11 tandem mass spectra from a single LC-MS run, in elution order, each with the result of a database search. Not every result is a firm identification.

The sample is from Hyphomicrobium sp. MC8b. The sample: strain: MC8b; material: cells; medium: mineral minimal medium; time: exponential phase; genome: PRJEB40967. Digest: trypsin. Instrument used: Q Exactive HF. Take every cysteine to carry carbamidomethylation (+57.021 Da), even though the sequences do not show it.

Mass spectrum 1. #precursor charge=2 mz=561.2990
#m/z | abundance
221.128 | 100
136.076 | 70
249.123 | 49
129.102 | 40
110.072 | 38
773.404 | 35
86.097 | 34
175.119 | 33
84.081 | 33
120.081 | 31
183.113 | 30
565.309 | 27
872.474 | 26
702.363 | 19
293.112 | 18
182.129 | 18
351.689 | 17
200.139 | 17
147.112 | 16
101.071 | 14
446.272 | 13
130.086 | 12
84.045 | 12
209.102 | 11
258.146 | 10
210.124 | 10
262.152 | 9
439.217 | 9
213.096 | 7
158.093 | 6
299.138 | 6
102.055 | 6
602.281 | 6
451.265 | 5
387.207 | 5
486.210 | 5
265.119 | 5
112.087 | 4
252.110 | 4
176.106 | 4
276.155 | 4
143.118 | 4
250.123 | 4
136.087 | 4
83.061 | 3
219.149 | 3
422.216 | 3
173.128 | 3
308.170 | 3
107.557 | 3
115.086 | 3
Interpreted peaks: 175.119 -> y1+, 451.265 -> y3+, 565.309 -> y4+, 702.363 -> y5+, 351.689 -> y5++, 773.404 -> y6+, 387.207 -> y6++, 872.474 -> y7+, 249.123 -> b2+, 158.093 -> y1-NH3+, 221.128 -> a2+, 209.102 -> internal-AH, 252.110 -> internal-HN, 308.170 -> internal-VAH, 422.216 -> internal-VAHN, 486.210 -> internal-AHNY, 86.097 -> imm(L/I), 110.072 -> imm(H), 112.087 -> imm(R-NH3), 120.081 -> imm(F), 136.076 -> imm(Y)
Match: TFVAHNYLR isolated at M+1
Assignment confidence: firm

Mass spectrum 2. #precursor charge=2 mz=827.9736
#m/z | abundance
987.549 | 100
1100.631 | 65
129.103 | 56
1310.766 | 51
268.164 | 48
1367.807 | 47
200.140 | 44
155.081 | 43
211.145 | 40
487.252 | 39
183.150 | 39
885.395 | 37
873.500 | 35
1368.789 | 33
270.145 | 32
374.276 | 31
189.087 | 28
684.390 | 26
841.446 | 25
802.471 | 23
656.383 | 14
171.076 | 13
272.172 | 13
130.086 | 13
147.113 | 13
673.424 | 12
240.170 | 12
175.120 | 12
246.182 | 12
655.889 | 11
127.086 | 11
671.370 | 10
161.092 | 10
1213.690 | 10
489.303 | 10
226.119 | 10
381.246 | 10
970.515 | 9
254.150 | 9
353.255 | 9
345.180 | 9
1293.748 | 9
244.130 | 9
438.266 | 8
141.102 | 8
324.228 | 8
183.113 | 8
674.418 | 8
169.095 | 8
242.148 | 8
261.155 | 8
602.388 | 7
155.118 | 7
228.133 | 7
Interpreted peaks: 147.113 -> y1+, 246.182 -> y2+, 374.276 -> y3+, 802.471 -> y7+, 873.500 -> y8+, 987.549 -> y9+, 1100.631 -> y10+, 1310.766 -> y12+, 655.889 -> y12++, 1367.807 -> y13+, 684.390 -> y13++, 189.087 -> b2+, 345.180 -> b4+, 129.103 -> y1-H2O+, 130.086 -> y1-NH3+, 970.515 -> y9-NH3+, 1293.748 -> y12-NH3+, 171.076 -> b2-H2O+, 270.145 -> b3-H2O+, 161.092 -> a2+, 127.086 -> internal-GP-CO, 155.081 -> internal-GP, 183.150 -> internal-PL-CO, 200.140 -> internal-IN-CO, 211.145 -> internal-PL, 228.133 -> internal-IN, 254.150 -> internal-VGP, 268.164 -> internal-GPL, 324.228 -> internal-PLI
Match: STVGPLINADAIT(+27.99)KVK
Assignment confidence: good

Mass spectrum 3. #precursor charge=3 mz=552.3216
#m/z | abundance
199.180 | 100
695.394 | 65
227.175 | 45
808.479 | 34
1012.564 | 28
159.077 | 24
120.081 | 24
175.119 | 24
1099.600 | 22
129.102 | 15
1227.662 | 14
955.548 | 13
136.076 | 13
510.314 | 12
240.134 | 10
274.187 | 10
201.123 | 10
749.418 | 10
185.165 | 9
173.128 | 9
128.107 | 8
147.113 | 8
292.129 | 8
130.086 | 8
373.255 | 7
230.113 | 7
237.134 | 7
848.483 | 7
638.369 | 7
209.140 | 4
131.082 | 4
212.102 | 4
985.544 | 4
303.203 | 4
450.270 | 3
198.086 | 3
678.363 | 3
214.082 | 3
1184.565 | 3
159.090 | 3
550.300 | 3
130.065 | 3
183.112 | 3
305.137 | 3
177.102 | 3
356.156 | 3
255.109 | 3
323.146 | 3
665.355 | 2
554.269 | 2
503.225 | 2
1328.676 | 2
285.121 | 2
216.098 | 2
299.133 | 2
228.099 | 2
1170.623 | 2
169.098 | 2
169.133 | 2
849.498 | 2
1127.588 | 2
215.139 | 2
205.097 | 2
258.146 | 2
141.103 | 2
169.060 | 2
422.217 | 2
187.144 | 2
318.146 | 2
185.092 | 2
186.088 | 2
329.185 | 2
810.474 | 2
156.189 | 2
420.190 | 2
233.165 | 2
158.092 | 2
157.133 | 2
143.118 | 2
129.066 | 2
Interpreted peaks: 175.119 -> y1+, 274.187 -> y2+, 373.255 -> y3+, 510.314 -> y4+, 638.369 -> y5+, 695.394 -> y6+, 808.479 -> y7+, 955.548 -> y8+, 1012.564 -> y9+, 1099.600 -> y10+, 550.300 -> y10++, 1227.662 -> y12+, 227.175 -> b2+, 158.092 -> y1-NH3+, 678.363 -> y6-NH3+, 199.180 -> a2+, 129.066 -> internal-GA, 131.082 -> internal-TG-CO, 159.077 -> internal-TG, 173.128 -> internal-VT-CO, 177.102 -> internal-GF-CO, 183.112 -> internal-VT-H2O, 186.088 -> internal-GQ, 198.086 -> internal-GAS-H2O, 201.123 -> internal-VT, 205.097 -> internal-GF, 209.140 -> internal-HV-CO, 212.102 -> internal-TGA-H2O, 216.098 -> internal-GAS, 230.113 -> internal-TGA, 237.134 -> internal-HV, 240.134 -> internal-VTG-H2O, 258.146 -> internal-VTG, 292.129 -> internal-SGF, 323.146 -> internal-GQH, 422.217 -> internal-GQHV, 120.081 -> imm(F)
Match: ILVTGASGFIGQHVVR isolated at M+1
Assignment confidence: firm

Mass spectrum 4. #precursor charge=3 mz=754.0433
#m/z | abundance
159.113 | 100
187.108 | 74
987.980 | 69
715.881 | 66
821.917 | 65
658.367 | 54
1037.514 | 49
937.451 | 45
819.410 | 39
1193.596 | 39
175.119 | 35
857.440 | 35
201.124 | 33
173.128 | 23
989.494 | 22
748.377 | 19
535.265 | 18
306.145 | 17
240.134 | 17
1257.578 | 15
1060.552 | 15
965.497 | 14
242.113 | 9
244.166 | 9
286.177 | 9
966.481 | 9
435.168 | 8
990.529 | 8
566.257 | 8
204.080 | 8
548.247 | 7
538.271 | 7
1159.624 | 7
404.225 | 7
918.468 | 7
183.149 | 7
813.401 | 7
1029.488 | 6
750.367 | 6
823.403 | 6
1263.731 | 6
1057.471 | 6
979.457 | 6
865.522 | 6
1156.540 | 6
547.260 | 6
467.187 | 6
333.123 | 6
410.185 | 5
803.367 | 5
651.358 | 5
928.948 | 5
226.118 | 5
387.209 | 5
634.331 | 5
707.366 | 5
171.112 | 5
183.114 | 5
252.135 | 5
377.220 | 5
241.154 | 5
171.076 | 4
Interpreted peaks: none made
Match: unknown

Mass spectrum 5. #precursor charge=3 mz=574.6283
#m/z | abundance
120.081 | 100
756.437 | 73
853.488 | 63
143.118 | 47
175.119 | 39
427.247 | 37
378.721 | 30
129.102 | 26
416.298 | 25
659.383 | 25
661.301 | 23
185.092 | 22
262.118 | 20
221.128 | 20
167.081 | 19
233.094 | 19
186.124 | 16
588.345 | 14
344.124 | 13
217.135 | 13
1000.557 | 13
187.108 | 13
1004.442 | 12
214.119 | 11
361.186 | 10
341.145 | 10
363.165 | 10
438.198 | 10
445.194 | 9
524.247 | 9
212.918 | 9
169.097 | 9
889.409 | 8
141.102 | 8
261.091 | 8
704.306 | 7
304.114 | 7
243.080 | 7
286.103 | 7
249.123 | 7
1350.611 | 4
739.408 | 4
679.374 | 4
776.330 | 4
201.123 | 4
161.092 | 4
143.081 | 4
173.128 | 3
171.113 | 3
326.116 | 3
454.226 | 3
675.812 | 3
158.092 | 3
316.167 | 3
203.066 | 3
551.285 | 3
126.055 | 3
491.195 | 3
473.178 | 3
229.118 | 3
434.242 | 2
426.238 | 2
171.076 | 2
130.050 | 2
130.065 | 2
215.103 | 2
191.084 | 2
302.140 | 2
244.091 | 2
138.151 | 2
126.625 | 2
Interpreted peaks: 175.119 -> y1+, 416.298 -> y3+, 588.345 -> y5+, 659.383 -> y6+, 756.437 -> y7+, 378.721 -> y7++, 679.374 -> y12++, 261.091 -> b2+, 158.092 -> y1-NH3+, 739.408 -> y7-NH3+, 426.238 -> y8-H2O++, 243.080 -> b2-H2O+, 344.124 -> b3-H2O+, 491.195 -> b4-H2O+, 233.094 -> a2+, 141.102 -> internal-PA-CO, 169.097 -> internal-PA, 201.123 -> internal-EV-CO, 221.128 -> internal-TF-CO, 229.118 -> internal-EV, 244.091 -> internal-AGD, 249.123 -> internal-TF, 341.145 -> internal-PAGD, 454.226 -> internal-PAGDI, 120.081 -> imm(F)
Match: EMTFEVLP(+15.99)PAGDIKR isolated at M+3
Assignment confidence: tentative
Lower-ranked matches: EM(+15.99)TFEVLPPAGDIKR isolated at M+3 (speculative)
These differ only in where the modification sits.

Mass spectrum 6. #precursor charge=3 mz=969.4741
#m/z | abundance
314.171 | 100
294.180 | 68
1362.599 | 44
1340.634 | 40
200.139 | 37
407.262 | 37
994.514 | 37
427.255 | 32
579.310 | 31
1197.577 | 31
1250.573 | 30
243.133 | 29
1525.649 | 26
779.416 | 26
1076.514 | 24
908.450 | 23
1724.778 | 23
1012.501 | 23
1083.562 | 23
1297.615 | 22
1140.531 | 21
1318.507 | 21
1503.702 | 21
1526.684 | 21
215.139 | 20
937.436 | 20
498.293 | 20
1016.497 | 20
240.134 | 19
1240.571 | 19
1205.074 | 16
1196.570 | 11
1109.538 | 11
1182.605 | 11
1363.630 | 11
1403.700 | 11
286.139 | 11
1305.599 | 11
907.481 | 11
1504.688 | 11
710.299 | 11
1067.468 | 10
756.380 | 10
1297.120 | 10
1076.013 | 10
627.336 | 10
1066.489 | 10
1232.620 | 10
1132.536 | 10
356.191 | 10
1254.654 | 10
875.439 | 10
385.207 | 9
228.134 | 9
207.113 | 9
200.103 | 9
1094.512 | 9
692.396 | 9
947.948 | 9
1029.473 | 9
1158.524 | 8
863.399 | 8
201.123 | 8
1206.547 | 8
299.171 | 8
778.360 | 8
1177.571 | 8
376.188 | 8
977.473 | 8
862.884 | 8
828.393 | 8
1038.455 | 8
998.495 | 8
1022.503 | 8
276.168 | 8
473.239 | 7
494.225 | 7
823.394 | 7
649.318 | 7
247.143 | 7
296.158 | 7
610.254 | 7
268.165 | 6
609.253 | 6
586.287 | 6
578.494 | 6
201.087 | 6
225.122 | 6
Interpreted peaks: 294.180 -> y2+, 407.262 -> y3+, 579.310 -> y5+, 692.396 -> y6+, 779.416 -> y7+, 907.481 -> y9+, 994.514 -> y10+, 1305.599 -> y13+, 1362.599 -> y14+, 1525.649 -> y15+, 1724.778 -> y17+, 862.884 -> y17++, 947.948 -> y19++, 1076.013 -> y21++, 1140.531 -> y22++, 1205.074 -> y23++, 1240.571 -> y24++, 1297.120 -> y25++, 314.171 -> b3+, 427.255 -> b4+, 498.293 -> b5+, 627.336 -> b6+, 756.380 -> b7+, 1083.562 -> b10+, 1250.573 -> b25++, 276.168 -> y2-H2O+, 1196.570 -> y23-NH3++, 296.158 -> b3-H2O+, 200.103 -> internal-QA, 201.087 -> internal-AE, 201.123 -> internal-SL, 215.139 -> internal-LE-CO, 225.122 -> internal-LE-H2O, 243.133 -> internal-LE, 286.139 -> internal-LGD, 299.171 -> internal-QAV, 376.188 -> internal-DIF, 1076.514 -> y21++ isotope, 1297.615 -> y25++ isotope
Match: ALELAEEKQAVAQYGSSDSGASLGDIFK with a sodium ion in place of a proton (+21.982 Da) (unlocalised)
Assignment confidence: good

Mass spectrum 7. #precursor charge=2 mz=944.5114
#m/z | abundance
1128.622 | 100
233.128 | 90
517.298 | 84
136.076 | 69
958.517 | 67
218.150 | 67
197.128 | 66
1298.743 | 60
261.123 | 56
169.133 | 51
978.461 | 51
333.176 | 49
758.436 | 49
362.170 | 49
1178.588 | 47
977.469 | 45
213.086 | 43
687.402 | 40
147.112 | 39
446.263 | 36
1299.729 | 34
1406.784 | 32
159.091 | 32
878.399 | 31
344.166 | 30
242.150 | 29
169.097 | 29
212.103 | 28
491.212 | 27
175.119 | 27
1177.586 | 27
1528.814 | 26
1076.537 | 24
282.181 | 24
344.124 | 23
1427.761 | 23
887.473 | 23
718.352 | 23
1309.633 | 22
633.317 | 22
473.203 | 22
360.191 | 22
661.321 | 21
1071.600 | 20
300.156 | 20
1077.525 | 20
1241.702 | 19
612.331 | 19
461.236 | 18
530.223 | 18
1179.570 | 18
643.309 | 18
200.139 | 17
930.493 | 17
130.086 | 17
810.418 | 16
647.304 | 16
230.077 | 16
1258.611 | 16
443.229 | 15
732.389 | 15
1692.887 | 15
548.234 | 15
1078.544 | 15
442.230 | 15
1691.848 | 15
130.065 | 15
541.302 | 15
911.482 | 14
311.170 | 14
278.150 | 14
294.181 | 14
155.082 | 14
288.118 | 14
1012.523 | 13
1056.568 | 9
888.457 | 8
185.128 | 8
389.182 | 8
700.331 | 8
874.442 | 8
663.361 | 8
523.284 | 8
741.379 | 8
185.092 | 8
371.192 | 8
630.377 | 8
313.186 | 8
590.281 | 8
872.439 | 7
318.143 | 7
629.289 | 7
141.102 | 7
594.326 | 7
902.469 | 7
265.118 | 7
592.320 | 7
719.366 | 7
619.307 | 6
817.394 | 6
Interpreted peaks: none made
Match: unassigned

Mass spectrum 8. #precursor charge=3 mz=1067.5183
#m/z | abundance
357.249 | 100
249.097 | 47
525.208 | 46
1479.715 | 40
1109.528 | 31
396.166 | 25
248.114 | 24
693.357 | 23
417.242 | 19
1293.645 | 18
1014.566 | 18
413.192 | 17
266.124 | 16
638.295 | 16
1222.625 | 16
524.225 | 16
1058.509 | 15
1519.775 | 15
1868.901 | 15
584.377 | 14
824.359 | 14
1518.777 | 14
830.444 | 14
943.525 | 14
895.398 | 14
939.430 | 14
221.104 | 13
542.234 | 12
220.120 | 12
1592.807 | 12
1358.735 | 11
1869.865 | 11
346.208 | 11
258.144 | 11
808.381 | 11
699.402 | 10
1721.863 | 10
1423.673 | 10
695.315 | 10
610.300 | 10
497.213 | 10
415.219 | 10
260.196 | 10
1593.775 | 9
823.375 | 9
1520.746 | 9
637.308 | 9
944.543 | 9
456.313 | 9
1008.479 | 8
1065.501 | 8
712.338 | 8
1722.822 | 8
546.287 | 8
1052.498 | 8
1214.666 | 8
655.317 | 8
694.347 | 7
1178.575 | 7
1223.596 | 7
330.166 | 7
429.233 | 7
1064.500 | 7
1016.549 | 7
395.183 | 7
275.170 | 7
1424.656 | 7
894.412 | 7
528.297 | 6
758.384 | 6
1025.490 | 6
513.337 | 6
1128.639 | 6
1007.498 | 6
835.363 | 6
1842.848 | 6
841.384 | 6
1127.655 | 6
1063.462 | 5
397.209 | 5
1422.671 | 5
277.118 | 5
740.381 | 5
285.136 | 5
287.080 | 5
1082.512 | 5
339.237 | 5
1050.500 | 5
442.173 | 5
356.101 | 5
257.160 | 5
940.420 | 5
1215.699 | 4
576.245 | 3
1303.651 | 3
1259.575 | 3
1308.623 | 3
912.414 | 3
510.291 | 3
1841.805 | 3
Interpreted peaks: 260.196 -> y2+, 357.249 -> y3+, 456.313 -> y4+, 513.337 -> y5+, 584.377 -> y6+, 699.402 -> y7+, 830.444 -> y8+, 943.525 -> y9+, 1014.566 -> y10+, 1127.655 -> y11+, 1214.666 -> y12+, 1358.735 -> y14+, 1518.777 -> y15+, 415.219 -> b4+, 528.297 -> b5+, 758.384 -> b7+, 339.237 -> y3-H2O+, 1082.512 -> y22-H2O++, 397.209 -> b4-H2O+, 510.291 -> b5-H2O+, 740.381 -> b7-H2O+, 1259.575 -> b13-H2O+, 330.166 -> internal-SEI, 429.233 -> internal-VSEI, 1519.775 -> y15+ isotope
Match: VVSEITESNGSSSMATVCGSSLALMDAGVPLK isolated at M+3
Assignment confidence: fair
Lower-ranked matches: VVSEITESN(+0.98)GSSSMATVCGSSLALMDAGVPLK isolated at M+2 (speculative)
Either deamidation, or the instrument picked a heavier isotope.

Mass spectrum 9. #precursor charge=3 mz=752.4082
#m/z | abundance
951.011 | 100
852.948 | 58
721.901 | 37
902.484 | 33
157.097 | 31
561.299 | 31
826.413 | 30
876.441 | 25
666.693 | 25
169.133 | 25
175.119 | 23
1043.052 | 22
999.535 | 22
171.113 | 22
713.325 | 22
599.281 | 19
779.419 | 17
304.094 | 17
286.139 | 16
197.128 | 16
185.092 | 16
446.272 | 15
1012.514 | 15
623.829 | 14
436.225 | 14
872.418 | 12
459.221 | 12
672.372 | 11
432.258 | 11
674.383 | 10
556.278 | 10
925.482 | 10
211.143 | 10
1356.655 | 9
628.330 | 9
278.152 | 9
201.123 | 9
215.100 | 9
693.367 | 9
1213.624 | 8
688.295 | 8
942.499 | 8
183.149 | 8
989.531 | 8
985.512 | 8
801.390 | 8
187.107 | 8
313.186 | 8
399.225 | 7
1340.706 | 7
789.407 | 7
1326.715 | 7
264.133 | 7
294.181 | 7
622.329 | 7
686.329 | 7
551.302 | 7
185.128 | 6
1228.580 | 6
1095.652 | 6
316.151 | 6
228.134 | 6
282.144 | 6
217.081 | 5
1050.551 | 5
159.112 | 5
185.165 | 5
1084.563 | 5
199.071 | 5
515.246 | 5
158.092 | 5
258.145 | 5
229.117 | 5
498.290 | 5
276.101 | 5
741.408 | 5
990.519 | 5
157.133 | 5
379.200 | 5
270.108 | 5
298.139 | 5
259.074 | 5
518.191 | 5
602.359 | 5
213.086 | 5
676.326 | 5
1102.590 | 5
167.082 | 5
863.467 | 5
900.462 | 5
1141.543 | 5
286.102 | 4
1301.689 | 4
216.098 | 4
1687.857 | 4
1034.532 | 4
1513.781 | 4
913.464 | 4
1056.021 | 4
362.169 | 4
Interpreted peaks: 175.119 -> y1+, 432.258 -> y4+, 561.299 -> y5+, 676.326 -> y6+, 551.302 -> y10++, 672.372 -> y12++, 721.901 -> y13++, 779.419 -> y14++, 852.948 -> y15++, 902.484 -> y16++, 951.011 -> y17++, 999.535 -> y18++, 666.693 -> y18+++, 1043.052 -> y19++, 171.113 -> b2+, 258.145 -> b3+, 158.092 -> y1-NH3+, 872.418 -> y8-NH3+, 436.225 -> y8-H2O++, 985.512 -> y9-NH3+, 1213.624 -> y11-NH3+, 1687.857 -> y15-NH3+, 942.499 -> y17-NH3++, 1034.532 -> y19-NH3++, 157.097 -> internal-SP-CO, 159.112 -> internal-VS-CO, 167.082 -> internal-SP-H2O, 169.133 -> internal-PV-CO, 185.092 -> internal-SP, 187.107 -> internal-VS, 197.128 -> internal-PV, 199.071 -> internal-ES-H2O, 201.123 -> internal-SL, 217.081 -> internal-ES, 229.117 -> internal-EV, 264.133 -> internal-SPP-H2O, 282.144 -> internal-SPP, 294.181 -> internal-PPV, 362.169 -> internal-VFN(+0.98), 399.225 -> internal-EVLG, 459.221 -> internal-PVFN(+0.98), 556.278 -> internal-PPVFN(+0.98)
Match: AVSPPVFN(+0.98)VLEVLGRDESLGR
Assignment confidence: firm

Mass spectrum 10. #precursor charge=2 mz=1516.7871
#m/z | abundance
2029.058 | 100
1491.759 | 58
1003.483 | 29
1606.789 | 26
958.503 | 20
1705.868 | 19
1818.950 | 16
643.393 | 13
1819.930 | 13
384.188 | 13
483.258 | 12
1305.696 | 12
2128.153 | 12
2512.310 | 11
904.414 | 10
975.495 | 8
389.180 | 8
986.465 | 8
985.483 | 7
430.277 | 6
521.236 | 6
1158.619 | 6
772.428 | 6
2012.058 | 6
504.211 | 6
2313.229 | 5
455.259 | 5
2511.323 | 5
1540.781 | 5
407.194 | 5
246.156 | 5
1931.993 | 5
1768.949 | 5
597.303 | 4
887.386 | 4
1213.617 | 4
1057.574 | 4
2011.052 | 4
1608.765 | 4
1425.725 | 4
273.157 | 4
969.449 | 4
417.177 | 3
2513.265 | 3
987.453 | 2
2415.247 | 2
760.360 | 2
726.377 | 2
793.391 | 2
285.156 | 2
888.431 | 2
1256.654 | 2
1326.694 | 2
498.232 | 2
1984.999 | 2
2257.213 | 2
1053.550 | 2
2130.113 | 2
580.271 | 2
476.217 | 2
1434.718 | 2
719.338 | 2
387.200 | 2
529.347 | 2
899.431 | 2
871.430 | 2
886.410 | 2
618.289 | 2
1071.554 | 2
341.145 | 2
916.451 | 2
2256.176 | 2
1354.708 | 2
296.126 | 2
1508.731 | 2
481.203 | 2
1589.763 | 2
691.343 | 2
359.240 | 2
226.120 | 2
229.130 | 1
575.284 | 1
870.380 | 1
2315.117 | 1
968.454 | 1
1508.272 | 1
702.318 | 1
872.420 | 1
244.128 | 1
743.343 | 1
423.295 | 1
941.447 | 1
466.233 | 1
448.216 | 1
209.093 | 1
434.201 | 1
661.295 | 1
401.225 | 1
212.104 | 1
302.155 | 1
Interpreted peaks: 246.156 -> y2+, 359.240 -> y3+, 430.277 -> y4+, 529.347 -> y5+, 1819.930 -> y16+, 2257.213 -> y20+, 2415.247 -> y22+, 2512.310 -> y23+, 1256.654 -> y23++, 244.128 -> b2+, 407.194 -> b3+, 521.236 -> b4+, 618.289 -> b5+, 719.338 -> b6+, 904.414 -> b8+, 1003.483 -> b9+, 1213.617 -> b11+, 1326.694 -> b12+, 1540.781 -> b14+, 229.130 -> y2-NH3+, 958.503 -> y17-NH3++, 2012.058 -> y18-H2O+, 226.120 -> b2-H2O+, 389.180 -> b3-H2O+, 504.211 -> b4-NH3+, 702.318 -> b6-NH3+, 886.410 -> b8-H2O+, 887.386 -> b8-NH3+, 985.483 -> b9-H2O+, 986.465 -> b9-NH3+, 2256.176 -> b20-H2O+, 691.343 -> a6+, 1508.272 -> precursor-NH3++, 285.156 -> internal-GQV, 384.188 -> internal-PTGQ, 387.200 -> internal-TVW, 417.177 -> internal-WE(+14.02)S, 423.295 -> internal-VPIL, 483.258 -> internal-PTGQV
Match: DKYNPTGQVPILVDGE(+14.02)FTVWE(+14.02)SVAIAR
Assignment confidence: tentative
Lower-ranked matches: DKYNPTGQVPILVD(+14.02)GE(+14.02)FTVWESVAIAR (speculative)
These differ only in where the modification sits.

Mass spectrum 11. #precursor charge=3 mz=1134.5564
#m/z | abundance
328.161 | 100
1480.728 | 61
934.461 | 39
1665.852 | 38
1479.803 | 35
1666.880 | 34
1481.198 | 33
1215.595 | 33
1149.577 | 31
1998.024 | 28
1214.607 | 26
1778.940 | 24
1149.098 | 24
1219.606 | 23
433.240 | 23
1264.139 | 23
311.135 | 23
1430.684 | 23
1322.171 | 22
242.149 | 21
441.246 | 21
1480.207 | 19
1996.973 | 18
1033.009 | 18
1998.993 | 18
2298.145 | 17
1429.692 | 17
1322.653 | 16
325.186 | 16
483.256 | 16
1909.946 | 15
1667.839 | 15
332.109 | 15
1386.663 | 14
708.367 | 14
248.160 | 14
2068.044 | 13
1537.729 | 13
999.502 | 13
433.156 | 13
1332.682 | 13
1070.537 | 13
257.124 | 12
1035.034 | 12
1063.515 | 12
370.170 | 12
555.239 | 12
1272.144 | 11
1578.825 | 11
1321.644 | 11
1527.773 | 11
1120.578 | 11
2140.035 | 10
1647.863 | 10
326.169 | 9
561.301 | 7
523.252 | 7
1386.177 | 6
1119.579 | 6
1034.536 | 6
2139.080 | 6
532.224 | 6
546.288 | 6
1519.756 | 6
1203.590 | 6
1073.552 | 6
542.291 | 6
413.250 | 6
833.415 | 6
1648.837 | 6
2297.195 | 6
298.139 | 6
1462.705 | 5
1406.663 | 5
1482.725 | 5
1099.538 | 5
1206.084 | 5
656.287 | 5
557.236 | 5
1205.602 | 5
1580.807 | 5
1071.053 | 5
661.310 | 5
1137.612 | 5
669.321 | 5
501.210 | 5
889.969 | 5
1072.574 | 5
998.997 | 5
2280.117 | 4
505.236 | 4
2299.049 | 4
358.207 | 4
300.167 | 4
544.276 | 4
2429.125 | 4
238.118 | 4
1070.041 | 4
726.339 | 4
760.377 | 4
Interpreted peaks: 248.160 -> y2+, 433.240 -> y4+, 561.301 -> y5+, 708.367 -> y6+, 934.461 -> y8+, 1063.515 -> y9+, 1219.606 -> y10+, 1332.682 -> y11+, 1578.825 -> y13+, 1665.852 -> y14+, 1778.940 -> y15+, 889.969 -> y15++, 998.997 -> y17++, 2068.044 -> y18+, 1034.536 -> y18++, 2139.080 -> y19+, 1070.041 -> y19++, 1120.578 -> y20++, 2297.195 -> y21+, 1149.098 -> y21++, 1214.607 -> y22++, 1264.139 -> y23++, 1321.644 -> y24++, 1386.177 -> y25++, 1429.692 -> y26++, 1480.207 -> y27++, 328.161 -> b3+, 441.246 -> b4+, 542.291 -> b5+, 358.207 -> y3-H2O+, 544.276 -> y5-NH3+, 523.252 -> y9-H2O++, 1462.705 -> y12-NH3+, 1647.863 -> y14-H2O+, 1648.837 -> y14-NH3+, 2280.117 -> y21-NH3+, 1205.602 -> y22-H2O++, 1206.084 -> y22-NH3++, 1527.773 -> y28-H2O++, 311.135 -> b3-NH3+, 300.167 -> a3+, 413.250 -> a4+, 242.149 -> internal-QI, 257.124 -> internal-QQ, 332.109 -> internal-SED, 433.156 -> internal-TSED, 999.502 -> y17++ isotope, 1035.034 -> y18++ isotope, 1070.537 -> y19++ isotope
Match: AQQITSEDVMGTAASMLSVFIREPEFQGQTK isolated at M+2
Assignment confidence: firm